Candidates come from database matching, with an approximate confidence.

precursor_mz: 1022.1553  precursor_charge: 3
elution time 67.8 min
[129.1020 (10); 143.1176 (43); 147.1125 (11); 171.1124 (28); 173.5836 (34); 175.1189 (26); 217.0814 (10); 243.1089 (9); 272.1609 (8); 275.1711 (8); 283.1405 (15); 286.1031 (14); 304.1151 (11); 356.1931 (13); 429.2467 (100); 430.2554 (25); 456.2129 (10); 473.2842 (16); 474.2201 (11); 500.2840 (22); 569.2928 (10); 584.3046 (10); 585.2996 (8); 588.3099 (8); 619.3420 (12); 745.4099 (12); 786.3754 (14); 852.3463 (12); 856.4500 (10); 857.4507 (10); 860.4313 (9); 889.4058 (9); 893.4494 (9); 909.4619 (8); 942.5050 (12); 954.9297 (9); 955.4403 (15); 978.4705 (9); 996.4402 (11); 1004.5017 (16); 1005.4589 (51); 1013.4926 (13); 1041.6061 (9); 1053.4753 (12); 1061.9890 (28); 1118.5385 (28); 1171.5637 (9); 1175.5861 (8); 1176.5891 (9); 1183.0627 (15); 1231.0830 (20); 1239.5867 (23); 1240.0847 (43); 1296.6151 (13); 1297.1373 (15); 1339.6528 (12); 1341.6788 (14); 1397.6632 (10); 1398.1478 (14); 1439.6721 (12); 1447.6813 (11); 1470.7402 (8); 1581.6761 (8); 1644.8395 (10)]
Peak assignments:
| m/z | ion |
|---|---|
| 175.1189 | y(1) +R |
| 473.2842 | y(4) +NAL |
| 588.3099 | y(5) +D |
| 889.4058 | y(16)^2 |
| 954.9297 | y(17)^2 +M |
| 1005.4589 | y(18)^2 +T |
| 1061.9890 | y(19)^2 +I |
| 1118.5385 | y(20)^2 +L |
| 1239.5867 | y(22)^2 +NQ |
| 1339.6528 | y(24)^2 +SI |
| 1447.6813 | y(26)^2 +TD |
| 171.1124 | b(2) +AV |
| 272.1609 | b(3) +T |
| 474.2201 | b(5) +DS |
| 942.5050 | b(9) |
| 1296.6151 | b(24)^2 |
| 996.4402 | y(18)-18^2 |
| 1053.4753 | y(19)-17^2 |
| 1231.0830 | y(22)-17^2 |
| 456.2129 | b(5)-18 |
| 569.2928 | b(6)-18 |
| 143.1176 | a(2) |
| 286.1031 | int. TDS-18 |
| 304.1151 | int. TDS |
| 356.1931 | int. INQ |
| 1240.0847 | y(22)^2 M+1 |
Proposed sequence: AVTDSINQLITMCTQQAP(+15.99)GQKECDNALR (prob. 90%)
Formula: C124H210N38O46S3 | Theoretical neutral mass: 3063.4424 Da | Cleavages seen: 13 of 27 | From protein: Talin-1 (Tln1, P26039) | Location: 1341-1368 | Organism: Mus musculus | Observed mass: 3063.444 Da

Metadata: This sample is of Mus musculus origin. Conditions of this sample: material: lacrimal gland; strain: NOR/LtJ (NOD-derived); health: Sjögren's disease model (dry eye); time: 38 weeks of age; extract: urea lysate, S-Trap tryptic digest. Proteins were cut into peptides with trypsin. Instrument: Orbitrap Fusion ETD (fragmentation by HCD).